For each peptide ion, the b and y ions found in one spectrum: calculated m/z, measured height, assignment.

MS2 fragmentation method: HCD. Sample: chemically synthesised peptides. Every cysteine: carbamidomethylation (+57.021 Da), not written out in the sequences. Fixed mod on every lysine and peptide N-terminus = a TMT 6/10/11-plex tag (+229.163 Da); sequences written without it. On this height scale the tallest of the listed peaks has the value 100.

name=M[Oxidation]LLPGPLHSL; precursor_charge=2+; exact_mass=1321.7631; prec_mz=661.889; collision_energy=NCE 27
552.826 = 100 <b8++>
596.341 = 65 <b9++>
356.193 = 50 <y3>
603.374 = 46 <b3>
110.071 = 33 <imm. H>
967.585 = 33 <b7>
720.404 = 25 <y7>
757.448 = 13 <b5>
566.330 = 6 <y5>
490.290 = 5 <b2>
377.206 = 3 <b1>
469.277 = 2 <y4>
623.351 = 2 <y6>
219.134 = 1 <y2>
700.427 = 1 <b4>
833.488 = 1 <y8>
946.572 = 1 <y9>

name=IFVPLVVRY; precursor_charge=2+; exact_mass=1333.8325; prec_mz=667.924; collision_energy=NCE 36
589.391 = 100 <b3>
992.593 = 87 <y8>
799.528 = 66 <b5>
746.456 = 60 <y6>
490.323 = 56 <b2>
343.254 = 46 <b1>
898.596 = 34 <b6>
845.524 = 22 <y7>
577.387 = 21 <b8++>
997.665 = 12 <b7>
338.182 = 5 <y2>
686.444 = 5 <b4>
437.251 = 3 <y3>
536.319 = 3 <y4>
649.403 = 3 <y5>
182.081 = 2 <y1>
373.732 = 1 <y6++>

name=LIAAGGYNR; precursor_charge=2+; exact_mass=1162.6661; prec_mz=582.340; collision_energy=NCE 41
343.254 = 100 <b1>
175.119 = 79 <y1>
527.375 = 61 <b3>
712.456 = 59 <b6>
456.338 = 51 <b2>
821.426 = 47 <y8>
708.342 = 38 <y7>
655.434 = 29 <b5>
598.413 = 27 <b4>
637.305 = 18 <y6>
566.268 = 13 <y5>
289.162 = 10 <y2>
875.519 = 7 <b7>
509.247 = 5 <y4>
452.225 = 4 <y3>

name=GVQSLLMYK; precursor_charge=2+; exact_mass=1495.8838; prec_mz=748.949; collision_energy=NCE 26
670.380 = 100 <y3>
827.519 = 96 <b6>
714.435 = 94 <b5>
783.464 = 88 <y4>
386.260 = 80 <b2>
539.339 = 79 <y2>
376.276 = 78 <y1>
958.559 = 75 <b7>
514.319 = 73 <b3>
1111.638 = 57 <y7>
983.580 = 56 <y6>
601.351 = 45 <b4>
1121.623 = 42 <b8>
896.548 = 31 <y5>
287.192 = 29 <b1>
1210.707 = 10 <y8>

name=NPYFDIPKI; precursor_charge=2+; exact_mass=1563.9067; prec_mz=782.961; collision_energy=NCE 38
586.413 = 100 <y3>
344.213 = 74 <b1>
866.425 = 55 <b5>
699.497 = 32 <y4>
979.509 = 16 <b6>
1221.708 = 15 <y8>
604.329 = 11 <b3>
814.524 = 10 <y5>
961.592 = 9 <y6>
441.266 = 7 <b2>
717.413 = 7 <b8++>
751.398 = 6 <b4>
489.360 = 5 <y2>
1124.655 = 3 <y7>

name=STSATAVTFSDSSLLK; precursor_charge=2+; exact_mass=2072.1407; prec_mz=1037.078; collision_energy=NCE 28
776.508 = 100 <y5>
847.472 = 97 <b7>
376.276 = 93 <y1>
1226.683 = 81 <y9>
748.404 = 58 <b6>
1297.647 = 57 <b11>
677.367 = 49 <b5>
489.360 = 47 <y2>
576.319 = 47 <b4>
978.567 = 43 <y7>
948.520 = 41 <b8>
1125.635 = 34 <y8>
1325.751 = 33 <y10>
418.250 = 25 <b2>
505.282 = 23 <b3>
1396.788 = 21 <y11>
317.202 = 19 <b1>
1497.836 = 19 <y12>
891.535 = 17 <y6>
602.444 = 16 <y3>
1095.588 = 15 <b9>
1697.880 = 15 <b15>
689.476 = 13 <y4>
1182.620 = 11 <b10>
1584.795 = 11 <b14>
1568.873 = 7 <y13>
1384.679 = 6 <b12>
1471.711 = 6 <b13>
1655.905 = 6 <y14>
1756.953 = 4 <y15>

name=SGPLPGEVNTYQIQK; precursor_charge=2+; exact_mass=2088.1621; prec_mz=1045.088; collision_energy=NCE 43
374.224 = 100 <b2>
317.202 = 72 <b1>
584.361 = 66 <b4>
376.276 = 63 <y1>
504.334 = 43 <y2>
471.276 = 31 <b3>
867.477 = 22 <b7>
617.418 = 20 <y3>
745.477 = 10 <y4>
738.435 = 7 <b6>
1080.589 = 6 <b9>
908.540 = 5 <y5>
966.546 = 5 <b8>
681.413 = 2 <b5>
1009.588 = 2 <y6>
1123.631 = 2 <y7>
1181.636 = 2 <b10>
1505.816 = 1 <y11>

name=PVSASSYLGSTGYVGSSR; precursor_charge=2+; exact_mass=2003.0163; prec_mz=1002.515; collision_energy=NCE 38
426.291 = 100 <b2>
513.323 = 82 <b3>
175.119 = 55 <y1>
584.361 = 46 <b4>
921.488 = 46 <b7>
758.425 = 41 <b6>
970.459 = 38 <y10>
671.393 = 35 <b5>
406.204 = 31 <y4>
1034.572 = 29 <b8>
1578.740 = 25 <y16>
1083.543 = 21 <y11>
1420.670 = 21 <y14>
505.273 = 20 <y5>
725.358 = 20 <y7>
1091.593 = 17 <b9>
1333.638 = 17 <y13>
1491.707 = 14 <y15>
262.151 = 13 <y2>
327.223 = 13 <b1>
1246.606 = 13 <y12>
826.405 = 12 <y8>
1336.695 = 9 <b12>
349.183 = 8 <y3>
668.336 = 8 <y6>
913.437 = 8 <y9>
1178.625 = 8 <b10>
1499.758 = 6 <b13>
1677.808 = 5 <y17>
1829.912 = 5 <b17>
1279.673 = 3 <b11>
1598.826 = 2 <b14>

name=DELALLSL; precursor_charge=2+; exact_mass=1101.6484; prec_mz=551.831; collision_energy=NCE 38
658.361 = 100 <b4>
771.445 = 71 <b5>
219.134 = 30 <y2>
587.324 = 24 <b3>
132.102 = 12 <y1>
474.240 = 11 <b2>
884.529 = 9 <b6>
345.197 = 3 <b1>
332.218 = 1 <y3>

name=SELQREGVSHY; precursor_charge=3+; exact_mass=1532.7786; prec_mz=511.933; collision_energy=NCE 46
446.245 = 100 <b2>
515.280 = 67 <b7++>
559.329 = 62 <b3>
687.387 = 39 <b4>
422.248 = 23 <b5++>
564.814 = 23 <b8++>
317.202 = 22 <b1>
319.140 = 19 <y2>
486.769 = 18 <b6++>
182.081 = 14 <y1>
608.330 = 14 <b9++>
1029.553 = 13 <b7>
406.172 = 6 <y3>
562.262 = 3 <y5>

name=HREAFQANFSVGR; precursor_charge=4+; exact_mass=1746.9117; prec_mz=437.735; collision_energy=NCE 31
499.772 = 100 <b6++>
592.312 = 84 <b8++>
418.241 = 62 <y4>
331.209 = 57 <y3>
535.291 = 43 <b7++>
435.743 = 39 <b5++>
232.140 = 36 <y2>
565.309 = 29 <y5>
175.119 = 16 <y1>
362.209 = 10 <b4++>
679.352 = 9 <y6>
333.517 = 5 <b6+++>
665.846 = 5 <b9++>
326.690 = 3 <b3++>
870.478 = 3 <b5>
166.108 = 2 <y3++>
283.158 = 2 <y5++>
290.831 = 2 <b5+++>
998.537 = 2 <b6>
1183.617 = 2 <b8>
209.624 = 1 <y4++>
262.169 = 1 <b2++>
367.229 = 1 <b1>
709.362 = 1 <b10++>
723.410 = 1 <b4>
750.389 = 1 <y7>
1069.574 = 1 <b7>

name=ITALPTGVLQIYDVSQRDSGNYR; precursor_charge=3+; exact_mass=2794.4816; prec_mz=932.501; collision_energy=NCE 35
1084.540 = 100 <y19++>
591.286 = 85 <y10++>
628.423 = 79 <b4>
596.279 = 59 <y5>
515.339 = 57 <b3>
1227.125 = 57 <y22++>
343.254 = 38 <b1>
883.545 = 30 <b7>
444.302 = 24 <b2>
1100.612 = 24 <b18++>
982.613 = 23 <b8>
175.119 = 22 <y1>
1141.082 = 19 <y20++>
1181.566 = 16 <y10>
1176.601 = 15 <y21++>
1095.698 = 13 <b9>
711.306 = 11 <y6>
1311.192 = 9 <b22++>
826.524 = 7 <b6>
1223.756 = 7 <b10>
338.182 = 5 <y2>
907.445 = 5 <y15++>
985.490 = 5 <y17++>
1036.014 = 5 <y18++>
1614.930 = 5 <b13>
509.247 = 4 <y4>
541.752 = 4 <y9++>
730.332 = 4 <y12++>
850.903 = 3 <y14++>
956.979 = 3 <y16++>
1229.661 = 3 <b21++>
1336.840 = 3 <b11>
648.800 = 2 <y11++>
786.874 = 2 <y13++>

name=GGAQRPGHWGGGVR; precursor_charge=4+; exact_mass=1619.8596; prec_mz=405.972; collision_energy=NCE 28
495.775 = 100 <b8++>
445.252 = 51 <y5>
427.246 = 19 <b7++>
388.230 = 13 <y4>
308.160 = 11 <y9+++>
631.331 = 10 <y6>
392.879 = 7 <b9+++>
411.886 = 7 <b10+++>
330.853 = 6 <b8+++>
175.119 = 5 <y1>
316.169 = 5 <y6++>
350.209 = 4 <b5++>
461.736 = 4 <y9++>
415.250 = 3 <b3>
344.213 = 2 <b2>
384.699 = 2 <y7++>
449.900 = 2 <b12+++>
331.209 = 1 <y3>
430.893 = 1 <b11+++>
674.347 = 1 <b12++>

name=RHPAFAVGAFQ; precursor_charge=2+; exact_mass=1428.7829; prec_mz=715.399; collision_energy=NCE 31
568.830 = 100 <b9++>
533.311 = 61 <b8++>
642.364 = 53 <b10++>
147.076 = 47 <y1>
294.145 = 45 <y2>
455.266 = 35 <b6++>
504.801 = 33 <b7++>
419.748 = 18 <b5++>
386.271 = 17 <b1>
1136.653 = 17 <b9>
523.330 = 14 <b2>
909.526 = 11 <b6>
1008.594 = 8 <b7>
1065.615 = 7 <b8>
1283.721 = 7 <b10>
691.420 = 6 <b4>
838.489 = 6 <b5>
521.272 = 5 <y5>
422.203 = 4 <y4>
907.467 = 3 <y9>
1044.526 = 3 <y10>
365.182 = 2 <y3>
592.309 = 2 <y6>
739.377 = 1 <y7>